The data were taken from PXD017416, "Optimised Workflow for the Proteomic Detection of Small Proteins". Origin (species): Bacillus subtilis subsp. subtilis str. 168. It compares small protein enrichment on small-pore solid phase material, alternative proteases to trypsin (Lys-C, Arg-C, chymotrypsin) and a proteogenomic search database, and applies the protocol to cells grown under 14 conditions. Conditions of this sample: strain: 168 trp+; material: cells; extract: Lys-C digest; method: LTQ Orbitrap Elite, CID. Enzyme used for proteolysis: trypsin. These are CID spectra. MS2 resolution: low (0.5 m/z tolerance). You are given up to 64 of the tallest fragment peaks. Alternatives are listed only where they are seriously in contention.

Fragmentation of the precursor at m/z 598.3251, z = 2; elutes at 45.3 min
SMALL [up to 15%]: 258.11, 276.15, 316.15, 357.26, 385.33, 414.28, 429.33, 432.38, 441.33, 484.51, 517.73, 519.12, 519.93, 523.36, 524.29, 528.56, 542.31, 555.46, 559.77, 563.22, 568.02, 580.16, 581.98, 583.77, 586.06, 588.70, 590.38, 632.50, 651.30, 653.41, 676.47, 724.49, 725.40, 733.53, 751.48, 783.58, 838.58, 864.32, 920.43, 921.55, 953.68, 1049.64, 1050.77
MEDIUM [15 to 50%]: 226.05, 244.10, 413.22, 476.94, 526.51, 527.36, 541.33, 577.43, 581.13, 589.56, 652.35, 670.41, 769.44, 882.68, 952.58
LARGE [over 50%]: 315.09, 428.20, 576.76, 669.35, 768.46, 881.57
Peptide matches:
- (carb)-TVALVQQHEK: 90%
PTMs: carbamylation on the N-terminus
Chemical formula: C51H86N16O17
Theoretical neutral mass: 1194.6357 Da
Precursor error: -0.0 ppm
Bonds covered: 9 of 9
Fragment annotation:
m/z 226.05: b(2)-H2O
m/z 244.10: b(2)
m/z 258.11: y(2)-H2O
m/z 276.15: y(2)
m/z 315.09: b(3)
m/z 413.22: y(3)
m/z 414.28: y(3) isotope
m/z 428.20: b(4)
m/z 429.33: b(4) isotope
m/z 441.33: y(7)++
m/z 476.94: y(8)++
m/z 523.36: y(4)-H2O
m/z 526.51: y(9)++
m/z 527.36: b(5)
m/z 541.33: y(4)
m/z 542.31: y(4) isotope
m/z 589.56: parent-H2O++
m/z 651.30: y(5)-H2O
m/z 652.35: y(5)-NH3
m/z 653.41: y(5)-NH3 isotope
m/z 669.35: y(5)
m/z 670.41: y(5) isotope
m/z 751.48: y(6)-NH3
m/z 768.46: y(6)
m/z 769.44: y(6) isotope
m/z 783.58: b(7)
m/z 881.57: y(7)
m/z 882.68: y(7) isotope
m/z 920.43: b(8)
m/z 921.55: b(8) isotope
m/z 952.58: y(8)
m/z 953.68: y(8) isotope
m/z 1049.64: b(9)
m/z 1050.77: b(9) isotope